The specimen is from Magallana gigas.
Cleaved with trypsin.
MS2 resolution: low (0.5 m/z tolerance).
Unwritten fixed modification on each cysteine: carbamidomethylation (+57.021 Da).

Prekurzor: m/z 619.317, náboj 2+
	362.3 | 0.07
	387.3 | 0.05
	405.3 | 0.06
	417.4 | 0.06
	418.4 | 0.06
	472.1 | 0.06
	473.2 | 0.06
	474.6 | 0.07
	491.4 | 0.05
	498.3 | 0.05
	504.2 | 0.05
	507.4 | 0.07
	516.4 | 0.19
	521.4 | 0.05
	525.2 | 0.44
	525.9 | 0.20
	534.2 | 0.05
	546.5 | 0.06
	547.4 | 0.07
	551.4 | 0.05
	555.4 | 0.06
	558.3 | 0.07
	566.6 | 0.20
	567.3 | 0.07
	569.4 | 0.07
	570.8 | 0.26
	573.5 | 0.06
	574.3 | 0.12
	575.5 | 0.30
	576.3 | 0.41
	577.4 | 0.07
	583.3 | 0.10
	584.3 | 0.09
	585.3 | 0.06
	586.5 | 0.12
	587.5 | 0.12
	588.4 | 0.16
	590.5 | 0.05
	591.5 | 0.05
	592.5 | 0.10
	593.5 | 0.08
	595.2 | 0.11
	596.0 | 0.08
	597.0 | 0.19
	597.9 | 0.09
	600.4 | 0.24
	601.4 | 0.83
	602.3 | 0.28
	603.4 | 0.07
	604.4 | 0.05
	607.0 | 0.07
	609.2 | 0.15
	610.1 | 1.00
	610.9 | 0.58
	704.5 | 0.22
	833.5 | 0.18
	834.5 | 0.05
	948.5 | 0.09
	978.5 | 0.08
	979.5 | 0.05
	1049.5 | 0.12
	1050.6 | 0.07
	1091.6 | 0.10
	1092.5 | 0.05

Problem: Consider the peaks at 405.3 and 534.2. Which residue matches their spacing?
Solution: The difference is 128.9, which corresponds to glutamate (E), residue mass 129.0.

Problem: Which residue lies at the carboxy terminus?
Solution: K (lysine).

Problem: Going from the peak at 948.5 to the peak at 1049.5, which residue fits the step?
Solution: The residue matching the gap of 101.0 is threonine (T), residue mass 101.0.

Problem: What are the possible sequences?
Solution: STTDEKGTSALK
Estimated probability: 0.99
Also possible: none

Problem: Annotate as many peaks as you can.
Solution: 387.3 = b4-H2O+ | 405.3 = b4+ | 525.2 = y10++ | 534.2 = b5+ | 558.3 = y6-H2O+ | 576.3 = y6+ | 577.4 = y6+ isotope | 610.1 = precursor-H2O++ | 704.5 = y7+ | 833.5 = y8+ | 834.5 = y8+ isotope | 948.5 = y9+ | 978.5 = b10+ | 979.5 = b10+ isotope | 1049.5 = y10+ | 1050.6 = y10+ isotope | 1091.6 = b11+ | 1092.5 = b11+ isotope

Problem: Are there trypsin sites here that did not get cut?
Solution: missed=1; after K6.